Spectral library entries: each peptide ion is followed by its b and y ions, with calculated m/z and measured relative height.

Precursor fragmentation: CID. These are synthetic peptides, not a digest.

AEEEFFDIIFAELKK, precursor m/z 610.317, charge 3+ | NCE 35
201.087	7	b2
330.130	1	b3
459.172	1	b4
538.821	1	y9++
685.890	10	y11++
735.440	1	y6
750.411	17	y12++
814.932	100	y13++
879.453	3	y14++

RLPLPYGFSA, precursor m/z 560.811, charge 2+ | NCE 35
177.087	7	y2
270.192	4	b2
324.155	2	y3
381.177	2	y4
399.237	1	b7++
472.771	35	b8++
480.329	45	b4
516.287	100	b9++
544.240	2	y5
641.293	34	y6
740.445	8	b6
797.467	5	b7
851.430	5	y8
944.535	30	b8

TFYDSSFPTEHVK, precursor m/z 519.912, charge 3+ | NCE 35
249.123	9	b2
355.695	8	y6++
429.229	1	y7++
573.775	5	y10++
655.307	100	y11++
656.778	11	b11++
701.278	2	b6
710.383	8	y6
728.841	4	y12++

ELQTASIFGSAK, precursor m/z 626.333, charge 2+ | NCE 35
218.150	2	y2
243.134	2	b2
305.182	6	y3
362.203	16	y4
371.193	7	b3
472.240	9	b4
505.269	26	y10++
509.272	34	y5
543.277	16	b5
709.388	100	y7
743.393	2	b7
780.425	33	y8
881.473	44	y9
890.462	3	b8
947.483	2	b9
1009.531	12	y10
1034.515	1	b10